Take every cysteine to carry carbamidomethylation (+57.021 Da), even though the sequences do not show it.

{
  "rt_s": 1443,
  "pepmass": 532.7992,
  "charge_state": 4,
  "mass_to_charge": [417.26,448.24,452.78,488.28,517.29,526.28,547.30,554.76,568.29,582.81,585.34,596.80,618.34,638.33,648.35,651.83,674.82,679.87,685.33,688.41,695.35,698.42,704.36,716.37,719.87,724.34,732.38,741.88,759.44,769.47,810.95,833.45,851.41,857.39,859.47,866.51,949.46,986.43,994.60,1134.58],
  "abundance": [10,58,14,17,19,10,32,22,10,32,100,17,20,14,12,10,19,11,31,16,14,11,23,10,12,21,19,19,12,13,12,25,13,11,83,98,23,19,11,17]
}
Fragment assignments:
ion	m/z
y4	488.28
y5	585.34
y17³⁺	648.35
y6	698.42
int. PHFDQV	724.34
y7	769.47
y14²⁺	810.95
y15²⁺	859.47
y8	866.51
y9	994.60
b10	1134.58
What it could be:
1. GKPQPHFDQVKPALPALER (confident)
Precursor mass error: +4.1 ppm | Matched intensity: 42% | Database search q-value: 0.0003 | Measured neutral mass: 2127.168 Da | Residues the ladder does not order: G1-K2, P3-Q4, H6-V10, A16-R19

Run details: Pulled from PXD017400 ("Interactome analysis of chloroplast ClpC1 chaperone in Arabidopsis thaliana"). The sample derives from Arabidopsis thaliana. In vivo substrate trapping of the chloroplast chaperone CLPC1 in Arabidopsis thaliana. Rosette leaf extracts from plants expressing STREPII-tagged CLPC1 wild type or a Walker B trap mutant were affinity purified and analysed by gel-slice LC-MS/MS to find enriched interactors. Experimental condition: material: rosette leaf, StrepTactin affinity eluate. The enzyme used for digestion was trypsin. What were the spectra measured on? Q Exactive.